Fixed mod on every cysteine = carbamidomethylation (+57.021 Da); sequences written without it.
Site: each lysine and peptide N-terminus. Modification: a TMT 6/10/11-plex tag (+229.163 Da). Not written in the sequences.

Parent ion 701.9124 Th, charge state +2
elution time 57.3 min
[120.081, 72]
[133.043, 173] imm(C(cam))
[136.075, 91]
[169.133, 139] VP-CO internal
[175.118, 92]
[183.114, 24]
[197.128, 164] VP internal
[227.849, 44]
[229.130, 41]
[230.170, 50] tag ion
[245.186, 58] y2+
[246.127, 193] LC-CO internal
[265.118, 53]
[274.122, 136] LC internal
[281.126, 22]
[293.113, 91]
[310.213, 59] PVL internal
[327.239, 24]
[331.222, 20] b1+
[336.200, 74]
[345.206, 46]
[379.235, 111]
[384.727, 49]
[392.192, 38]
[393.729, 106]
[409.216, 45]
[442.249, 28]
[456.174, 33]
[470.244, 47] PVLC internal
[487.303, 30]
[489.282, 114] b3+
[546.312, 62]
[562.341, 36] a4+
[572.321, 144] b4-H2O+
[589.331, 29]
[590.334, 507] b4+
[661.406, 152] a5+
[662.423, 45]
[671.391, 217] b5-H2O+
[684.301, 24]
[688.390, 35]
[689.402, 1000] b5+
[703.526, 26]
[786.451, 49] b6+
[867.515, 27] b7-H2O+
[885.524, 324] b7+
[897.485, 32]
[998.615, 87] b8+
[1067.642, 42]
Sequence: TSATVPVLCLL, 99%
Mods: only the fixed ones | Elemental formula: C60[13C]4H112N13[15N]O18S | Monoisotopic mass: 1401.8104 Da | Error: -0.1 ppm | Explained intensity: 72% | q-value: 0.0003 | Protein match: C-X-C motif chemokine 16 (CXCL16, Q9H2A7) | Taxon: Homo sapiens | Measured neutral mass: 1401.810 Da | Termini: one end was not made by the enzyme | Order not shown by the fragments: S2-A3

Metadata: Sample: Homo sapiens. Recorded for this sample: material: vitreous humor. Cleavage enzyme: trypsin. Instrument: Orbitrap Exploris 480; fragmentation: HCD.